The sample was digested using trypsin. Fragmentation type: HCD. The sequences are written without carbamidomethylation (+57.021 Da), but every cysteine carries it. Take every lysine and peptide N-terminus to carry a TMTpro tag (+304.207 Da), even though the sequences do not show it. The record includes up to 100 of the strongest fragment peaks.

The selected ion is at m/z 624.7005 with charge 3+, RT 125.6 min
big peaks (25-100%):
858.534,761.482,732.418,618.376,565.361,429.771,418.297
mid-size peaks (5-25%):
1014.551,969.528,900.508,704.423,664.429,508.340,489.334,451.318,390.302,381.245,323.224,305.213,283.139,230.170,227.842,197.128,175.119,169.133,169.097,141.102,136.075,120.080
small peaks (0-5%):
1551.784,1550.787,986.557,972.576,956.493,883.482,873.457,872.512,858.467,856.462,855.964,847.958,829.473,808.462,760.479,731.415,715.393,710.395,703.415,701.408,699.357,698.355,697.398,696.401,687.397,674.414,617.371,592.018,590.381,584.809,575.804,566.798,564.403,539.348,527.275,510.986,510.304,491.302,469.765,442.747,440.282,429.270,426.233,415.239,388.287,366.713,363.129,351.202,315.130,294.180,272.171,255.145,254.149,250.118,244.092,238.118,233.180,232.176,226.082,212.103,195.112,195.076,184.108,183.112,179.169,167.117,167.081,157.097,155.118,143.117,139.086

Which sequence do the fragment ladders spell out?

The precursor's neutral mass is 1871.080 Da, given m/z 624.7005 and charge 3+.

The y series goes from the C-terminus, and its starting value is water plus a proton (19.018):
y1 451.318: +432.300 = K(+304.21)
y2 508.340: +57.022 = G
y3 565.361: +57.021 = G
y4 664.429: +99.068 = V
y5 761.482: +97.053 = P
y6 858.534: +97.052 = P
y7 972.576: +114.042 = N
From the last y ion to the intact peptide (MH+): 899.51 = a gap (residues unknown)

The b ions, taken from the N-terminus, build up from a proton (1.007):
b1 418.297: +417.290 = L/I with the terminal +304.21
b2 489.334: +71.037 = A
b3 618.376: +129.042 = E
b4 732.418: +114.042 = N
b5 829.473: +97.055 = P
b6 900.508: +71.035 = A
b7 1014.551: +114.043 = N

The matched sequence, IAENPANPPVGGK, has a theoretical mass of 1871.076 Da. Caveat: nothing in these steps tells L from I.

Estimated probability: 0.99
Explained peaks:
141.102	internal PA-CO
157.097	internal VG
167.117	internal PP-CO
169.097	internal PA
169.133	internal PV-CO
184.108	internal NP-CO
195.112	internal PP
197.128	internal PV
212.103	internal NP
226.082	internal EN-H2O
244.092	internal EN
254.149	internal PVG
283.139	internal NPA
294.180	internal PPV
305.213	tag ion
315.130	internal AEN
351.202	internal PPVG
381.245	y5++
390.302	a1+
418.297	b1+
429.771	y6++
451.318	y1+
489.334	b2+
508.340	y2+
565.361	y3+
590.381	a3+
618.376	b3+
664.429	y4+
704.423	a4+
715.393	b4-NH3+
732.418	b4+
761.482	y5+
829.473	b5+
858.534	y6+
872.512	a6+
883.482	b6-NH3+
900.508	b6+
972.576	y7+
986.557	a7+
1014.551	b7+